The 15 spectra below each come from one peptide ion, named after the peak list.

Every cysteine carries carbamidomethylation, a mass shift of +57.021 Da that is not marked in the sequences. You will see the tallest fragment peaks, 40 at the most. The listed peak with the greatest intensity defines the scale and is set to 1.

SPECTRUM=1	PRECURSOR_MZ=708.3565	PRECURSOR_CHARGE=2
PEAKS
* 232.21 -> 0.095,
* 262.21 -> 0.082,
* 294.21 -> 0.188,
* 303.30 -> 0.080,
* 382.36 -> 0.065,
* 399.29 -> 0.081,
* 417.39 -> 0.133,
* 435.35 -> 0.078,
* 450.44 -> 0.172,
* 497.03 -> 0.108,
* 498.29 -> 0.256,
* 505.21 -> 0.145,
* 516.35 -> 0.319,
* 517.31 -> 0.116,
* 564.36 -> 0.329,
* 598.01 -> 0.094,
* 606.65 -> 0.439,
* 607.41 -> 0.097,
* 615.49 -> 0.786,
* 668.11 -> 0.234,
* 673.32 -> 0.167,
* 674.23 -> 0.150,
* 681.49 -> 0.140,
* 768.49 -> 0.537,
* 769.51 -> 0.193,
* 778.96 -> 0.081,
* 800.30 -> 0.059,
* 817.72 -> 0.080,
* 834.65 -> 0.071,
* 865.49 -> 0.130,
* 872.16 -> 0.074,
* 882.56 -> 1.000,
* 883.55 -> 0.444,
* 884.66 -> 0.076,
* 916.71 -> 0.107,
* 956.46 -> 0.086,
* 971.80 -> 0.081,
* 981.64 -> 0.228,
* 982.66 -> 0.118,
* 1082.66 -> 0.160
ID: SVFTVNGFNFAGR (0.99)
PTMs: none; Precursor mass error: -0.6 ppm
Peak identities: y2 232.21; y3 303.30; b4-H2O 417.39; b4 435.35; y4 450.44; b5-H2O 516.35; b5-H2O isotope 517.31; y5 564.36; y11-H2O++ 606.65; y11++ 615.49; y7 768.49; y7 isotope 769.51; b8-H2O 834.65; y8-NH3 865.49; y8 882.56; y8 isotope 883.55; y9 981.64; y9 isotope 982.66; y10 1082.66

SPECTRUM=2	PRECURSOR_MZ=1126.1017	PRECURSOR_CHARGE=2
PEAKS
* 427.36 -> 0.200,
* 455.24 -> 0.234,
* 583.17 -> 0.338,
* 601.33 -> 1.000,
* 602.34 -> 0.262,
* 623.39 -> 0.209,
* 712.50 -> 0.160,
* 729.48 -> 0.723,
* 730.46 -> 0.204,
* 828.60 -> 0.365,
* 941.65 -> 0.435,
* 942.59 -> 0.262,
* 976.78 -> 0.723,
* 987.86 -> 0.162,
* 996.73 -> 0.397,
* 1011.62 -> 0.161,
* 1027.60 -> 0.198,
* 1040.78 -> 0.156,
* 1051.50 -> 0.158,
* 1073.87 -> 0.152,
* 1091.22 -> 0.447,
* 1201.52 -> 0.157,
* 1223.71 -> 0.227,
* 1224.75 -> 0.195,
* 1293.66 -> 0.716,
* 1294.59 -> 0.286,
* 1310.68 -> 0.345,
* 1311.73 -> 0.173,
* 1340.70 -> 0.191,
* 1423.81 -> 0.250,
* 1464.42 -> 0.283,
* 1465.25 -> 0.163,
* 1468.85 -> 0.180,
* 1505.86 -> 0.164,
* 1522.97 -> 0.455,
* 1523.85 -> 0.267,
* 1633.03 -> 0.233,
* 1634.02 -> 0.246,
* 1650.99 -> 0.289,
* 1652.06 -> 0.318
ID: EGLPVTADKNWVIVKPDEIQ (0.90)
PTMs: none; Precursor mass error: -0.3 ppm
Peak identities: y5 601.33; y5 isotope 602.34; b13++ or y6-NH3 712.50; y6 729.48; y6 isotope 730.46; y7 828.60; y8 941.65; y8 isotope 942.59; y17++ 976.78; b18++ 996.73; y9 1040.78; b12 1310.68; b12 isotope 1311.73; y11 1340.70; b13 1423.81; y12 1468.85; b14-NH3 1505.86; b14 1522.97; b14 isotope 1523.85; b15-H2O 1633.03; b15 1650.99; b15 isotope 1652.06

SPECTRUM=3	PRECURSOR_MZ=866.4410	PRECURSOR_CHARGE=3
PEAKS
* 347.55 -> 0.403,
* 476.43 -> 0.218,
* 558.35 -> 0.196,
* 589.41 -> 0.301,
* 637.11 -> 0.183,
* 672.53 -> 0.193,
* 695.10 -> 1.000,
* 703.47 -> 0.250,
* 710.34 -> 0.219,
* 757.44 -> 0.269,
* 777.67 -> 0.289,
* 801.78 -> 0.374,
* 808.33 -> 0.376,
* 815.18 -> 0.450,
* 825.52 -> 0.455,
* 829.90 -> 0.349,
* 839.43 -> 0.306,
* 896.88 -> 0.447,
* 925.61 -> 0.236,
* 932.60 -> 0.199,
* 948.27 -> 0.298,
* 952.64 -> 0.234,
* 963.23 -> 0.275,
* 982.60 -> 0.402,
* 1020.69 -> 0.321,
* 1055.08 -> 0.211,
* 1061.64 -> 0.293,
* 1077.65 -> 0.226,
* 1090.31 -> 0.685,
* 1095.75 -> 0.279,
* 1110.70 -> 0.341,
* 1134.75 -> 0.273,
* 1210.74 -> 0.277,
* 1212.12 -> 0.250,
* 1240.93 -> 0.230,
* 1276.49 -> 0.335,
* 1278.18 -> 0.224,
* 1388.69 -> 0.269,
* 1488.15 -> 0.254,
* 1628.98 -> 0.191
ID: SIDGPSDFIQTNIVGTYSLLEATR (0.90)
PTMs: none; Precursor mass error: -0.3 ppm
Peak identities: y3 347.55; y4 476.43; y5 589.41; b7 672.53; b13++ 695.10; b9 932.60; y8 952.64; b20++ 1061.64; y10 1110.70; b23++ 1212.12; b13 1388.69

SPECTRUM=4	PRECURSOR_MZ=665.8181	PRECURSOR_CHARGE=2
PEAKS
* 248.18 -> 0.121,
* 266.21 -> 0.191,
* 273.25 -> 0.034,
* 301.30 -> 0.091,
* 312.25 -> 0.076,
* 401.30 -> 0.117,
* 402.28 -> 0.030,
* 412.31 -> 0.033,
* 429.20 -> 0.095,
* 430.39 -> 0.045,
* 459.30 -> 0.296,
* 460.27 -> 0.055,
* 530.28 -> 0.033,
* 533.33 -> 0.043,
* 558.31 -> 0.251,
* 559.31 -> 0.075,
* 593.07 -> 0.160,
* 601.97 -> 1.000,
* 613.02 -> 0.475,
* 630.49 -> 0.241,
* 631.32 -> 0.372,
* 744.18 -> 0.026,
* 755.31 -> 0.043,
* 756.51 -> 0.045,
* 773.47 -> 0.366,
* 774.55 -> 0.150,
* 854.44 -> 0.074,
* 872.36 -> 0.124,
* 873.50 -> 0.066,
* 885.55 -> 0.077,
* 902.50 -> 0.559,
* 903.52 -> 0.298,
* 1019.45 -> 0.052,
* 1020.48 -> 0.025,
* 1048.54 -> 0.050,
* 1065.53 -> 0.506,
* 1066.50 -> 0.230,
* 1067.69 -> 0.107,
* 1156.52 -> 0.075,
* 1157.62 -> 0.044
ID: AGHYENTVFHR (0.99)
PTMs: none; Precursor mass error: +0.2 ppm
Peak identities: b3-H2O 248.18; b3 266.21; y2 312.25; a4 401.30; b4 429.20; y3 459.30; y3 isotope 460.27; a5 530.28; y8++ 533.33; b5 or y4 558.31; y9-H2O++ 593.07; y9++ 601.97; y10++ 630.49; b7-H2O 755.31; y6 773.47; y6 isotope 774.55; b8-H2O 854.44; b8 872.36; b8 isotope 873.50; y7-NH3 885.55; y7 902.50; y7 isotope 903.52; b9 1019.45; b9 isotope 1020.48; y8-NH3 1048.54; y8 1065.53; y8 isotope 1066.50; b10 1156.52; b10 isotope 1157.62

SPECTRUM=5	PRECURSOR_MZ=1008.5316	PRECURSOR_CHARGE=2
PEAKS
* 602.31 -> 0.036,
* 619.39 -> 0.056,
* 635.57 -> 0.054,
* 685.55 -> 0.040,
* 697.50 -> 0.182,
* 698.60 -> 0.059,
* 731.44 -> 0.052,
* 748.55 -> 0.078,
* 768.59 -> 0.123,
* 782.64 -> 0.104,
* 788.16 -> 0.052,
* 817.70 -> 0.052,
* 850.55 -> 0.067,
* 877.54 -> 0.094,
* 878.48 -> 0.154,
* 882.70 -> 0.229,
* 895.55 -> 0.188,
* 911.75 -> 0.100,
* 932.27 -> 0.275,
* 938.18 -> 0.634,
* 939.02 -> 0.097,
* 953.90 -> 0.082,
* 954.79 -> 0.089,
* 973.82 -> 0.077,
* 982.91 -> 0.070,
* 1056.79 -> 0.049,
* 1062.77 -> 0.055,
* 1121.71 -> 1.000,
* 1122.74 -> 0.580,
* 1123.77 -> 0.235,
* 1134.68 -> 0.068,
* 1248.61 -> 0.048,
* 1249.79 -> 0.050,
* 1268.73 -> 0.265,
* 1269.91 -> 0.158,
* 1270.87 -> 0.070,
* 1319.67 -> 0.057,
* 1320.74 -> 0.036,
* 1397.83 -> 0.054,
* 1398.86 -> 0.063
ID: DLINYEFPAANAPIVAAAR (0.90)
PTMs: none; Precursor mass error: +0.5 ppm
Peak identities: b5-NH3 602.31; b5 619.39; y7 697.50; y7 isotope 698.60; b6-NH3 731.44; b6 748.55; y8 768.59; b7-H2O 877.54; b7-NH3 878.48; y9 882.70; b7 895.55; y10 953.90; y12 1121.71; y12 isotope 1122.74; b10 1134.68; b11 1248.61; y13 1268.73; y13 isotope 1269.91; b12 1319.67; b12 isotope 1320.74; y14 1397.83; b13-H2O 1398.86

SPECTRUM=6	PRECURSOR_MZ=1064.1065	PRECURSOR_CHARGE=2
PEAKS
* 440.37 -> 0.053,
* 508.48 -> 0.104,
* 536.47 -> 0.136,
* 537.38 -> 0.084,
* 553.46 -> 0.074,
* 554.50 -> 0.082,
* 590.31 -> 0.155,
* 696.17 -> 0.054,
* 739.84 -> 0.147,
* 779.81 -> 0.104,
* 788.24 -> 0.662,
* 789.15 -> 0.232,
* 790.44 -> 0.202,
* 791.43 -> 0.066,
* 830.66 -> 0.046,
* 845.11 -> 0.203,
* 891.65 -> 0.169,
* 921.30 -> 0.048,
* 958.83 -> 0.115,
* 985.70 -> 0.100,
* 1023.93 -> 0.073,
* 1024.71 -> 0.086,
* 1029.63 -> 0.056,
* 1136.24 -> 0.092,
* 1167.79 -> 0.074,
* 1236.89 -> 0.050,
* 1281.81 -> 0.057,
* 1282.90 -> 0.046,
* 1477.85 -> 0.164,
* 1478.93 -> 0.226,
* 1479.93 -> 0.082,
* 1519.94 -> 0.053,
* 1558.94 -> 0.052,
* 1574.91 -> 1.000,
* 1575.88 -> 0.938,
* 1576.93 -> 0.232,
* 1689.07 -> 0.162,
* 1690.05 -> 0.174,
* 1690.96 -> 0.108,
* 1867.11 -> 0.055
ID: VLLLNPPVNLYTSITNLDK (0.90)
PTMs: none; Precursor mass error: -0.1 ppm
Peak identities: b5-NH3 536.47; b5 553.46; y5 590.31; y13++ 739.84; y14++ 788.24; y7 790.44; y7 isotope 791.43; y15++ 845.11; y8 891.65; y10 1167.79; b11 1236.89; y11 1281.81; y11 isotope 1282.90; y13 1477.85; b14-H2O 1519.94; y14 1574.91; y14 isotope 1575.88; y15 1689.07; y15 isotope 1690.05

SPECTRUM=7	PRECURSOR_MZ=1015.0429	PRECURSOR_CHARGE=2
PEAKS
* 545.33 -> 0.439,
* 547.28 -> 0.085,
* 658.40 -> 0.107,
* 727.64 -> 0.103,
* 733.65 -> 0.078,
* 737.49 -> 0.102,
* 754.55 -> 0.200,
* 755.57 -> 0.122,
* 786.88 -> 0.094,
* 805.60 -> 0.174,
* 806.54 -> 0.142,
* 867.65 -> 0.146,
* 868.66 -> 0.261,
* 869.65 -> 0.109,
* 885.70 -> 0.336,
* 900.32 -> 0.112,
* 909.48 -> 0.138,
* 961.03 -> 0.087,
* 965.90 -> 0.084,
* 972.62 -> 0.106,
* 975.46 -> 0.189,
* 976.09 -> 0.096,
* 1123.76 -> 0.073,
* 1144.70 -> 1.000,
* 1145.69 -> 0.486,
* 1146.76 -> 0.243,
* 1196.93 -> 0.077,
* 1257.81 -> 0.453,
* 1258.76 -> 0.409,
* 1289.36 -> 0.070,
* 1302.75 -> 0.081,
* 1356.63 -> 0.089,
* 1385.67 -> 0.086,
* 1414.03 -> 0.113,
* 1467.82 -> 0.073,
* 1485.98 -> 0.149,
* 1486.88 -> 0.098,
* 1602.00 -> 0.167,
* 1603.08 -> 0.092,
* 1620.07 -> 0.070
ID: TNLVGMGVLPLEFLPGTDR (0.90)
PTMs: none; Precursor mass error: -0.1 ppm
Peak identities: y5 545.33; y6 658.40; b8-H2O 754.55; y7 805.60; b9-H2O 867.65; b9-NH3 868.66; b9-NH3 isotope 869.65; b9 885.70; y10 1144.70; y10 isotope 1145.69; a12 1196.93; y11 1257.81; y11 isotope 1258.76; y13 1414.03; b14-NH3 1467.82; y15 1602.00; y15 isotope 1603.08

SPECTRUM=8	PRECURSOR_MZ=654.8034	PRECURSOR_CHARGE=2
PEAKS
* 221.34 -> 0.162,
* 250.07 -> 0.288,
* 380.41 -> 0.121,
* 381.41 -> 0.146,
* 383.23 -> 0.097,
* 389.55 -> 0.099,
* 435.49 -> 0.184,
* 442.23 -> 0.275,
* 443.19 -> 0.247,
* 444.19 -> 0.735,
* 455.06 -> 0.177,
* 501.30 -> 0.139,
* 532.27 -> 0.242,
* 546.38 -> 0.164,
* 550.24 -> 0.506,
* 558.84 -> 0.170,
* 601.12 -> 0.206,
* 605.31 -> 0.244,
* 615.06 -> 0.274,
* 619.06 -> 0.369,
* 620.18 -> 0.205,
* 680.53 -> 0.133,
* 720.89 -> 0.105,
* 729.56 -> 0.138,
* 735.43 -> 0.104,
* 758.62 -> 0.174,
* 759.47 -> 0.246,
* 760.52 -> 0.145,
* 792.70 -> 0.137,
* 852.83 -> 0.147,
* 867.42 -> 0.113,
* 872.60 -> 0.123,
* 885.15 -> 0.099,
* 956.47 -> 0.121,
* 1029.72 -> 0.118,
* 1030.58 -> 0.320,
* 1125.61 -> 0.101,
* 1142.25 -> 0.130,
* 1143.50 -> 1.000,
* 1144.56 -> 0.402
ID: DSSFLTTDYIF (0.99)
PTMs: none; Precursor mass error: +0.1 ppm
Peak identities: y3 442.23; b5-H2O 532.27; b5 550.24; y6 759.47; y6 isotope 760.52; b8 867.42; b9 1030.58; b10 1143.50; b10 isotope 1144.56

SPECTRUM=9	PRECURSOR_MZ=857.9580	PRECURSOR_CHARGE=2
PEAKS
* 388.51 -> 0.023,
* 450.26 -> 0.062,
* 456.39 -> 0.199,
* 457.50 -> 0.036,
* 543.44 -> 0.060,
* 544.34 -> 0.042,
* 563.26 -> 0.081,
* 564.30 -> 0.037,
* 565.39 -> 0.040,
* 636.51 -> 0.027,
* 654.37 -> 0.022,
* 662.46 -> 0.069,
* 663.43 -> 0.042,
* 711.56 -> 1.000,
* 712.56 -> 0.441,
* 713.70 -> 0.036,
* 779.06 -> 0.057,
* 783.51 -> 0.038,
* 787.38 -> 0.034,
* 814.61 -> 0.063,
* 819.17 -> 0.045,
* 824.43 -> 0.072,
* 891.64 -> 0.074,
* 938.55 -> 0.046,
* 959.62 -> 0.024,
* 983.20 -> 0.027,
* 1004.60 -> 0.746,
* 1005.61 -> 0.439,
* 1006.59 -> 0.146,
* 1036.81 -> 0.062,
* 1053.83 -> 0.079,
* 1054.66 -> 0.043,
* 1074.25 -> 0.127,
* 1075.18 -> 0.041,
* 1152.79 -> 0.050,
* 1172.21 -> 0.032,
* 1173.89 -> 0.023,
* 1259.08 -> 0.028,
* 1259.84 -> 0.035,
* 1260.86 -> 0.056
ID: [+42.0106]-MFELVDNIPASPVIK (0.99)
PTMs: acetylation on the N-terminus; Precursor mass error: +0.2 ppm
Peak identities: b3 450.26; y4 456.39; y4 isotope 457.50; y5 543.44; b4 563.26; b4 isotope 564.30; b5 662.46; y7 711.56; y7 isotope 712.56; b7 891.64; b8 1004.60; b8 isotope 1005.61; y10 1053.83; y10 isotope 1054.66; y11 1152.79; b11 1259.84

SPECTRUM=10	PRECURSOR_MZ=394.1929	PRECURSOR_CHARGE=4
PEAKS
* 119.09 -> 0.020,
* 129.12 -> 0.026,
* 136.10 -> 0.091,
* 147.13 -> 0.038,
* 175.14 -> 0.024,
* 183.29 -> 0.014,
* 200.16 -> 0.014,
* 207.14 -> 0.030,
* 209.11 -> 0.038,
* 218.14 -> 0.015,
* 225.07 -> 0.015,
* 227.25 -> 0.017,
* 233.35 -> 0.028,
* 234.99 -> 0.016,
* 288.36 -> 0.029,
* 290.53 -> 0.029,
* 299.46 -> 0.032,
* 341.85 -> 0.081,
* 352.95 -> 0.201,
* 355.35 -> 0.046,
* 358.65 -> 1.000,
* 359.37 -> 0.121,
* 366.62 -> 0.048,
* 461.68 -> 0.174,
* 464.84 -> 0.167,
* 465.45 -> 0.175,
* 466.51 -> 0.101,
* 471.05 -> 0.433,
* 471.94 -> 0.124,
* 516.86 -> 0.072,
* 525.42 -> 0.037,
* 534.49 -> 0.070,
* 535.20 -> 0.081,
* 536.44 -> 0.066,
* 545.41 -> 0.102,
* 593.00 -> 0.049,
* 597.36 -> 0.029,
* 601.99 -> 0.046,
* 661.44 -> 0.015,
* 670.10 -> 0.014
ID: YAHLGTGNYHAGNAK (0.99)
PTMs: none; Precursor mass error: -0.5 ppm
Peak identities: y1-H2O 129.12; imm(Y) 136.10; y1 147.13; a2 207.14; b7-H2O++ 341.85; y14+++ 471.05; y10++ 516.86; y11++ 545.41; y6 597.36; y12++ 601.99

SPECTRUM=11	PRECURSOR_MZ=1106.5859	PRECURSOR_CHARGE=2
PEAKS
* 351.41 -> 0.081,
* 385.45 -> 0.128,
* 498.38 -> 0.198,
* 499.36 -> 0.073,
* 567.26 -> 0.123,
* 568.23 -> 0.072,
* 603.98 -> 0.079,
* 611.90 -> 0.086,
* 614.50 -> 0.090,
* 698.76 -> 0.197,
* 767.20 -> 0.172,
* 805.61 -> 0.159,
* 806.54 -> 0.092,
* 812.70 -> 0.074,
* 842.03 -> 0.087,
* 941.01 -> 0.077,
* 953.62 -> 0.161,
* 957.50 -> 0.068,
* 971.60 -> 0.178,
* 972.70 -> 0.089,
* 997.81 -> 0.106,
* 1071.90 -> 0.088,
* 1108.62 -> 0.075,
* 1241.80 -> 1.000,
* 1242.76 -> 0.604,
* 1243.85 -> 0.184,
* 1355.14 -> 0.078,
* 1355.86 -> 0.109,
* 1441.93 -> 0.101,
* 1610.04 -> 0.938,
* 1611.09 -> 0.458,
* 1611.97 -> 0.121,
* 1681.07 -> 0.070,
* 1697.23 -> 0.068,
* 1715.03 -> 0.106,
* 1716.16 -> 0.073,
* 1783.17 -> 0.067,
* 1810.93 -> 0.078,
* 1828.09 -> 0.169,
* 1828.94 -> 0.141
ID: EDWTAPASLPFGELTVIPLR (0.99)
PTMs: none; Precursor mass error: -0.1 ppm
Peak identities: y3 385.45; y4 498.38; y4 isotope 499.36; y6 698.76; y15++ 805.61; y8 941.01; b9-H2O 953.62; b9 971.60; b9 isotope 972.70; y9 997.81; y11 1241.80; y11 isotope 1242.76; y12 1355.14; y13 1441.93; y15 1610.04; y15 isotope 1611.09; y16 1681.07; b16 1715.03; b16 isotope 1716.16; b17 1828.09; b17 isotope 1828.94

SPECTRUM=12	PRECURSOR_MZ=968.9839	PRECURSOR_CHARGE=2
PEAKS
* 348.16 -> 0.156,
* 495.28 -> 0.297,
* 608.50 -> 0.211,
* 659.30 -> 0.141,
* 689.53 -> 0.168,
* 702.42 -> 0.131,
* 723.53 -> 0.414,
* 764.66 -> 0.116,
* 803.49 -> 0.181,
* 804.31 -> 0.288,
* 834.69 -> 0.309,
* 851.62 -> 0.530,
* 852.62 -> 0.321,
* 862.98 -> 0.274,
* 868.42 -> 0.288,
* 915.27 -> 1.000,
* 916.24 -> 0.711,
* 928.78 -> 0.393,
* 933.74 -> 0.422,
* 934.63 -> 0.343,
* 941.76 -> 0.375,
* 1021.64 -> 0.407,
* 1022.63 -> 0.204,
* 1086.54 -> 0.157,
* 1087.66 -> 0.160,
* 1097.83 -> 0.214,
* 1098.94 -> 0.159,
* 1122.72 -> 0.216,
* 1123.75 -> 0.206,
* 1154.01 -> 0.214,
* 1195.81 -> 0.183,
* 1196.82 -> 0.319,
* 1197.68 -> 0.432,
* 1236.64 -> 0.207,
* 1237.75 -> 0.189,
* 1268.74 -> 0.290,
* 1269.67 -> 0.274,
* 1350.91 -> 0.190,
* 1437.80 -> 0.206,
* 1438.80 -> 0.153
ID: AIVDTSNNTAVQDLFNSK (0.99)
PTMs: none; Precursor mass error: -0.3 ppm
Peak identities: y3 348.16; y4 495.28; y5 608.50; y6 723.53; y7 851.62; y7 isotope 852.62; y17++ 933.74; y9 1021.64; y9 isotope 1022.63; b11 1086.54; y10 1122.72; b12-H2O 1196.82; b12-NH3 1197.68; y11 1236.64; y11 isotope 1237.75; y12 1350.91; y13 1437.80; y13 isotope 1438.80

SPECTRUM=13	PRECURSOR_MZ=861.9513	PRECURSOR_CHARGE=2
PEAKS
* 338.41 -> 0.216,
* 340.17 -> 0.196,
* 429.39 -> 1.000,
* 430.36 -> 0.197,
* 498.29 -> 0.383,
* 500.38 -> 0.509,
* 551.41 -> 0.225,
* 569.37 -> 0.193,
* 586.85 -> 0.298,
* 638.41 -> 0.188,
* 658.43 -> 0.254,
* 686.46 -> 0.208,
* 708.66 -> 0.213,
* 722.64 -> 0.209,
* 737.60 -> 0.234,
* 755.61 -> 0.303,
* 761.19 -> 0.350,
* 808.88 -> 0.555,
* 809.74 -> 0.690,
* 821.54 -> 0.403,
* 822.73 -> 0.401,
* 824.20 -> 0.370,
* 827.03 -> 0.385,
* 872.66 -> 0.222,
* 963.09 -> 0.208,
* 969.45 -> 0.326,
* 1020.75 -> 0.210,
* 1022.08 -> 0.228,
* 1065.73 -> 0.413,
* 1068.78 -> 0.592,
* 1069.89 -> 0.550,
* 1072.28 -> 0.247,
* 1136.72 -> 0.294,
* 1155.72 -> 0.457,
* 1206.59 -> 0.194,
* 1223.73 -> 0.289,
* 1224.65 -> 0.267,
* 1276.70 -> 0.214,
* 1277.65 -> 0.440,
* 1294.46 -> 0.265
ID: FTVLLEQAYASAPELA (0.90)
PTMs: none; Precursor mass error: +0.3 ppm
Peak identities: y4 429.39; y4 isotope 430.36; y5 500.38; y6-H2O 569.37; y7 658.43; b6-NH3 686.46; y8 821.54; y10 1020.75; b9 1065.73; b10 1136.72; b11 1223.73; b11 isotope 1224.65; b12-H2O 1276.70

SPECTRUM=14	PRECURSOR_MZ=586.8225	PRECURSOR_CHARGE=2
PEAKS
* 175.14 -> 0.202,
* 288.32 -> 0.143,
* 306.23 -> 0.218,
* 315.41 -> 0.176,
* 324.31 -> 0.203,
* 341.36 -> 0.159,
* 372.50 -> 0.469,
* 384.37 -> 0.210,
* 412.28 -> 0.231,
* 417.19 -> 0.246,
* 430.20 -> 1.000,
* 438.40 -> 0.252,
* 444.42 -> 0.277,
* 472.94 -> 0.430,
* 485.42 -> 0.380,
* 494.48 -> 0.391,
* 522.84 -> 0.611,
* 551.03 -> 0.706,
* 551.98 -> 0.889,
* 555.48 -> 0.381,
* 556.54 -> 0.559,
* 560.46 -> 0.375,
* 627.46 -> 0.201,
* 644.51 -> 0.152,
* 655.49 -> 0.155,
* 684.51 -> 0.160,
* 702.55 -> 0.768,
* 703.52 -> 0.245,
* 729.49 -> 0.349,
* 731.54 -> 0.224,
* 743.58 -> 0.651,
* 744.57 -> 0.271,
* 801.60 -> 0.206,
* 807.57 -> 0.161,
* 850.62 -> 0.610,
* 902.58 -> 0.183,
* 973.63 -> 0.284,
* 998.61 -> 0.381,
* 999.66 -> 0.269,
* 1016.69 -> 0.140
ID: KGEDVAELRR (0.99)
PTMs: none; Precursor mass error: -0.4 ppm
Peak identities: y1 175.14; b3 315.41; y6++ 372.50; b4-H2O 412.28; b4 430.20; y3 444.42; y8++ 494.48; y9++ 522.84; y4-H2O 555.48; y5-NH3 627.46; y5 644.51; b7 729.49; y6 743.58; y6 isotope 744.57; b9 998.61; b9 isotope 999.66

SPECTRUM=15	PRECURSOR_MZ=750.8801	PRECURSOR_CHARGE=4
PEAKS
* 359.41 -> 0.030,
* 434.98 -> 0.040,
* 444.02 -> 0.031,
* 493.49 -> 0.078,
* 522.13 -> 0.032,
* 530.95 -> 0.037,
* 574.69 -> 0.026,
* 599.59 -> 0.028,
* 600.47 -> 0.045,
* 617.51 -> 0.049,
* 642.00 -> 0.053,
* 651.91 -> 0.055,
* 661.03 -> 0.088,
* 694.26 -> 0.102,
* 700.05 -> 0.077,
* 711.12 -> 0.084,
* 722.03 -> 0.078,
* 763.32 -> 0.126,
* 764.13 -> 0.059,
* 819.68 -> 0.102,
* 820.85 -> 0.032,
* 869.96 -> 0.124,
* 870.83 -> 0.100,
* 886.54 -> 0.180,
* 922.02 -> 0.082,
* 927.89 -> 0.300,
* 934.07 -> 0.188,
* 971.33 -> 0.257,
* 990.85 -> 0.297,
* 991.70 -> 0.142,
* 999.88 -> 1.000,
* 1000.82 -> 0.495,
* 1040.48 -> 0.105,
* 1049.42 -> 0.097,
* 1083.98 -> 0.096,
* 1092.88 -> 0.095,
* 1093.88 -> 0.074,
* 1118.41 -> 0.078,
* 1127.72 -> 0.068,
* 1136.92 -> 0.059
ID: TTGVSGNLSSVGSDTLANLMTLWAEGYKK (0.90)
PTMs: none; Precursor mass error: +0.1 ppm
Peak identities: b4 359.41; b7 617.51; y14++ 819.68; y15++ 869.96; b10-H2O 886.54; y16++ 927.89; y17++ 971.33; y18-H2O++ or y18-NH3++ 990.85; y18++ 999.88; y19-NH3++ or y19-H2O++ 1040.48; y19++ 1049.42; y20++ 1092.88

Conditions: Proteins were subjected to digestion with trypsin. The mass spectrometer used for acquisition was LTQ Orbitrap Velos. Fragment m/z values are accurate only to about 0.5.